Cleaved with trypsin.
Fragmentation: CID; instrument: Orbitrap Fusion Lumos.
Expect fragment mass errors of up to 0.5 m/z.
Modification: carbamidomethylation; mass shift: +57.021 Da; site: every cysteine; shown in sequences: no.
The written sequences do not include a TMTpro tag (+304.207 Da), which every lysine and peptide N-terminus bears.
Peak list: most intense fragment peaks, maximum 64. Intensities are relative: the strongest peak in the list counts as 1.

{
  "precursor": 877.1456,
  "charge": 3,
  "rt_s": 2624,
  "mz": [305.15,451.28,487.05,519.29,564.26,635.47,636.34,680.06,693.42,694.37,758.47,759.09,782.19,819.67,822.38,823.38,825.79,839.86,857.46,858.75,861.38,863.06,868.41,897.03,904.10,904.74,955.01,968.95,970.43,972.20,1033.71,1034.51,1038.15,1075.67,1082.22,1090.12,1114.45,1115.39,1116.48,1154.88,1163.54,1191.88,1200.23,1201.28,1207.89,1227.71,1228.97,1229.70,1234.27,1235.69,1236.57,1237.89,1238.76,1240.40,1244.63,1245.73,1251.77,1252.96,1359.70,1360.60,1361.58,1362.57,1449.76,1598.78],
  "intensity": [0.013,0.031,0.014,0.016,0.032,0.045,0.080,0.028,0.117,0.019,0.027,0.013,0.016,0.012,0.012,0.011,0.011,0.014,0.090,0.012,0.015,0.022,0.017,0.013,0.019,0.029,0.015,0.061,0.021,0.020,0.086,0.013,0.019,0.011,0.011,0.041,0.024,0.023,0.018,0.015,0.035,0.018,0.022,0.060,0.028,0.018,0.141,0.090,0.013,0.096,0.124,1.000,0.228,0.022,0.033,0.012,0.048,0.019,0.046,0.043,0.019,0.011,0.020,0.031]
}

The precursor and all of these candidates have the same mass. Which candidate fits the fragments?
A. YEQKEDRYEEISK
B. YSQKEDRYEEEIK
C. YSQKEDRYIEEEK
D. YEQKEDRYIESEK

Answer: B, YSQKEDRYEEEIK. How many b and y ions match? 4 for A, 17 for B, 12 for C and 4 for D.

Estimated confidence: high
Identified fragments:
y1: 451.28
y2: 564.26
y7^2+: 636.34
y3: 693.42
y3 M+1: 694.37
b9^2+: 904.74
b10^2+: 968.95
b11^2+: 1033.71
b12^2+: 1090.12
y6: 1114.45
b5: 1244.63
b5 M+1: 1245.73
b6: 1359.70
b6 M+1: 1360.60